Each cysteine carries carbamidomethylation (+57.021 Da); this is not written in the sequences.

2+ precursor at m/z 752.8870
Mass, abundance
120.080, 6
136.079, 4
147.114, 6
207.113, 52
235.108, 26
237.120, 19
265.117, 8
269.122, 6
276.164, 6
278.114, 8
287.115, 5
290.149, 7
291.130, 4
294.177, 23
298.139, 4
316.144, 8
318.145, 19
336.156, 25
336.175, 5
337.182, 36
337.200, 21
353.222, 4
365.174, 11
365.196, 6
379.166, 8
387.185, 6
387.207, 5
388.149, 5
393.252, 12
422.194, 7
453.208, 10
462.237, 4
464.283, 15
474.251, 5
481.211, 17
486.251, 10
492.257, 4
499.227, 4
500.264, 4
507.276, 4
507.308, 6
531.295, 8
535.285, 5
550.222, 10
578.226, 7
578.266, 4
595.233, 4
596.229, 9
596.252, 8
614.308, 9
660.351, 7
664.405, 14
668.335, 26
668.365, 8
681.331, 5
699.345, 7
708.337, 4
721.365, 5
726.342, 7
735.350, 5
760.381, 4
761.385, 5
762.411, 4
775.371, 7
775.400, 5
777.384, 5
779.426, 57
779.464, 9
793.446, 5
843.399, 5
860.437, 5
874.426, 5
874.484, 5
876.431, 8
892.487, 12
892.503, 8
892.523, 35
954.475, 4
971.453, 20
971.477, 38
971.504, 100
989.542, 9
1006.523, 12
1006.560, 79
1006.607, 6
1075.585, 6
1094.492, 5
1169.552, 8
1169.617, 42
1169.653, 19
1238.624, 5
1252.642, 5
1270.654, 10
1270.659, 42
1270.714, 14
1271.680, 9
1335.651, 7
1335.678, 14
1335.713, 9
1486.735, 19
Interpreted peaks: Imm-F (120.080), Imm-Y (136.079), y1 (147.114), a2 (207.113), b2 (235.108), internal TY (265.117), internal YN (278.114), y2 (294.177), b3-H2O (318.145), b3 (336.156), y3 (393.252), y4 (464.283), b4-H2O (481.211), b4 (499.227), b5-NH3 (596.229), y6 (664.405), b6-H2O (708.337), b6 (726.342), y7-NH3 (762.411), y7 (779.426), y8 (892.523), y9-NH3 (989.542), y9 (1006.560), y10 (1169.617), y11-H2O (1252.642), y11 (1270.659)
Top candidate: SFTYNIDSLAVFK [0.99]
PTMs: none; Calculated mass: 1503.7609 Da; Precursor error: -1.0 ppm; Explained intensity: 42%

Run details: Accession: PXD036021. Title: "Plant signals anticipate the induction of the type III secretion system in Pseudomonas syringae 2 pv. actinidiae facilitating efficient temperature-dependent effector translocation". Sample source (organism): Pseudomonas syringae. Experimental condition: material: culture supernatant (secretome); medium: hrp-inducing minimal medium (HIM). For digestion, trypsin was used. Instrument: TripleTOF 5600.